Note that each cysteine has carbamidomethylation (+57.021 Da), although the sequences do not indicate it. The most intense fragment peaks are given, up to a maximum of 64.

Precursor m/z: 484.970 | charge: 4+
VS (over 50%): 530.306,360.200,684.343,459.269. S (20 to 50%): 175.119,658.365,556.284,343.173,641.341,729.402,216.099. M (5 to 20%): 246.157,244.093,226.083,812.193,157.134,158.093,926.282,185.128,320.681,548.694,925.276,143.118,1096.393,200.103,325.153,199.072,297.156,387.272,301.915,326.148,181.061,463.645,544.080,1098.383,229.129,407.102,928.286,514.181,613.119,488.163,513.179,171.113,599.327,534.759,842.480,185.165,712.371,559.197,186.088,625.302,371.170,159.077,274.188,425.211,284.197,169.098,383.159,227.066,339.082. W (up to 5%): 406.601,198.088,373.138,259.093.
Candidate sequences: {"NEEDAAELVALAQAVNAR with an iron(III) ion in place of three protons (+52.911 Da); the site is not settled": 0.90}
Organism: Homo sapiens; Observed mass: 1935.851 Da
Explained peaks: y1 +R at 175.12; y2 +A at 246.16; y3 +N at 360.20; y4 +V at 459.27; y5 +A at 530.31; y6 +Q at 658.37; y7 +A at 729.40; y8 +L at 842.48; b2 +NE at 244.09; b3 +E at 373.14; b4 +D at 488.16; b5 +A at 559.20; b7 +AE(+52.91) at 812.19; b8 +L at 925.28; y1-NH3 at 158.09; y2-NH3 at 229.13; y3-NH3 at 343.17; y6-NH3 at 641.34; y7-NH3 at 712.37; b2-H2O at 226.08; b2-NH3 at 227.07; a2 at 216.10; int(VA-CO) at 143.12; int(AL-CO) at 157.13; int(VA) at 171.11; int(AL) at 185.13; int(NA) at 186.09; int(AQ) at 200.10; int(EE) at 259.09; int(LVA) at 284.20

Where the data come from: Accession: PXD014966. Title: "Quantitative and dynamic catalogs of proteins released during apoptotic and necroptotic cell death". Sample: Homo sapiens. Recorded for this sample: time: 7 h; method: label-free. Digestion: trypsin. Which fragmentation method? HCD.